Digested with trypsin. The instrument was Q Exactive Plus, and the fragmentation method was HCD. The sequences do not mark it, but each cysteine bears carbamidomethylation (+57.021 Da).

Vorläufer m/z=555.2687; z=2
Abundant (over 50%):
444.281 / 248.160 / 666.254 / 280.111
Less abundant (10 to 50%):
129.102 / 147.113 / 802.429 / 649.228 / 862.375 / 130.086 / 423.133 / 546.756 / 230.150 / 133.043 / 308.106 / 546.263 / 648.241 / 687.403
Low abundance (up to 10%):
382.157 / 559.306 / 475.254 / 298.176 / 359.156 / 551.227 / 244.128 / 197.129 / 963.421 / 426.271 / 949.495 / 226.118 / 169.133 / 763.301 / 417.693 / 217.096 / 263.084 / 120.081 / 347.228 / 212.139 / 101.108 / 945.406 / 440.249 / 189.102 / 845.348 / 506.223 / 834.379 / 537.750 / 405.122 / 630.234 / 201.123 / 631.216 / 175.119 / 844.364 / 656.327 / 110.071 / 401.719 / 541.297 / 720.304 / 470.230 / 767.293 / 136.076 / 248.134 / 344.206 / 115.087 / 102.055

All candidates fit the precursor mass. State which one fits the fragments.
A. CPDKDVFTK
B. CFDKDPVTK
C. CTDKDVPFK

B. Counting the matched b and y ions gives 6 for A, 19 for B and 4 for C.

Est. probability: 0.99
Identified fragments: [(101.108, "immonium K"), (120.081, "immonium F"), (129.102, "y1-18"), (130.086, "y1-17"), (133.043, "a1"), (147.113, "y1"), (169.133, "int. PV-28"), (197.129, "int. PV"), (201.123, "int. VT"), (230.150, "y2-18"), (244.128, "int. DK"), (248.160, "y2"), (280.111, "a2"), (298.176, "int. PVT"), (308.106, "b2"), (344.206, "y6(2+)"), (347.228, "y3"), (359.156, "int. DKD"), (382.157, "b6(2+)"), (401.719, "y7(2+)"), (405.122, "b3-18"), (423.133, "b3"), (426.271, "y4-18"), (440.249, "int. KDPV"), (444.281, "y4"), (475.254, "y8(2+)"), (506.223, "int. FDKD"), (541.297, "y5-18"), (546.263, "p-18(2+)"), (546.756, "p-17(2+)"), (551.227, "b4"), (559.306, "y5"), (648.241, "b5-18"), (649.228, "b5-17"), (666.254, "b5"), (687.403, "y6"), (763.301, "b6"), (802.429, "y7"), (834.379, "a7"), (844.364, "b7-18"), (845.348, "b7-17"), (862.375, "b7"), (945.406, "b8-18"), (949.495, "y8"), (963.421, "b8")]